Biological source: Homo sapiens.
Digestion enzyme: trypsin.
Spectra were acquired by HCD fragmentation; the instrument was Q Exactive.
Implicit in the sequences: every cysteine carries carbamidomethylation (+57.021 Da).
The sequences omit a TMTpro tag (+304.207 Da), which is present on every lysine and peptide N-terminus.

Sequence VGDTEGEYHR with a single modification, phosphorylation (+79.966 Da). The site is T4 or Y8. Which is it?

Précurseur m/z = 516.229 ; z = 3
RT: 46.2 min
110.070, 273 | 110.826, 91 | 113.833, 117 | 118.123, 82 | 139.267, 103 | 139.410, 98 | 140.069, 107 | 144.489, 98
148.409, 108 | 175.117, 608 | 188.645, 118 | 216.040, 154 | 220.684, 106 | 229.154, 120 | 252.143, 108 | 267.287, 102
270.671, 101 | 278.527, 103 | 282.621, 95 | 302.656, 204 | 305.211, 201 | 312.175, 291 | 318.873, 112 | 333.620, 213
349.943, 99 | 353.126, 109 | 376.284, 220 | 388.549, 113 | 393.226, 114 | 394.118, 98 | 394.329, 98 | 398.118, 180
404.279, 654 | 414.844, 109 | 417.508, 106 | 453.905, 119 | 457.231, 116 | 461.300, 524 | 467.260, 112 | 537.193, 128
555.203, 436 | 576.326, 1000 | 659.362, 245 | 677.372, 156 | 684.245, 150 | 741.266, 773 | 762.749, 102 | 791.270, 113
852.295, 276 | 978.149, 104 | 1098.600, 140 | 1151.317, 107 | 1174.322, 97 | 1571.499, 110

The ion evidence from y3 at 555.203, b4 at 677.372 and y5 at 741.266 matches a modified Y8 and not a modification on T4. So it is Y8: VGDTEGEY(ph)HR.

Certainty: firm
Peak annotations: b3 (576.326) | y5 (741.266) | b1 (404.279) | y1 (175.117) | b2 (461.300) | y3 (555.203) | y2 (312.175) | y6-18 (852.295) | H immonium (110.070) | b4-18 (659.362) | a1 (376.284) | y4-18(2+) (333.620) | cleaved tag (305.211) | b4 (677.372) | Y(ph) immonium (216.040) | y4 (684.245) | y3-18 (537.193)